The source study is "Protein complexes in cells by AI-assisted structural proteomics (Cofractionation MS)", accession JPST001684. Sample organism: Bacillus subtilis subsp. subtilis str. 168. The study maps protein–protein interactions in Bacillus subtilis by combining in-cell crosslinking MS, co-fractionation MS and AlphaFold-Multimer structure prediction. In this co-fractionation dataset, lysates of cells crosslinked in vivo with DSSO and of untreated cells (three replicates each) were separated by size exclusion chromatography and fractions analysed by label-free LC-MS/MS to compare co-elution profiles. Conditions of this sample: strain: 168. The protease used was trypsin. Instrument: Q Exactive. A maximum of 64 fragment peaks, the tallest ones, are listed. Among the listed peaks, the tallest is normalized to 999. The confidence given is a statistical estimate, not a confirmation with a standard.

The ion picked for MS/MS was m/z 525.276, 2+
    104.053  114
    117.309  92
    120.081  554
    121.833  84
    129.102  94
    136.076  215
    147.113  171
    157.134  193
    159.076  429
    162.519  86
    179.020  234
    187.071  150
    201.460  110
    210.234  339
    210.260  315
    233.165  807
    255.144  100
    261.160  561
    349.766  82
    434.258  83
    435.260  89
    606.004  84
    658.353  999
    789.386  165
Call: FLGDPKMNK
ID confidence: good
Molecular formula: C47H76N12O13S | Calculated mass: 1048.5376 Da | Explained intensity: 56% | Bonds covered: 4 of 8 | Organism: Bacillus subtilis
Annotated peaks:
| m/z | ion |
|---|---|
| 104.053 | M immonium |
| 120.081 | F immonium |
| 129.102 | y1-H2O |
| 147.113 | y1 |
| 233.165 | a2 |
| 261.160 | b2 |
| 658.353 | b6 |
| 789.386 | b7 |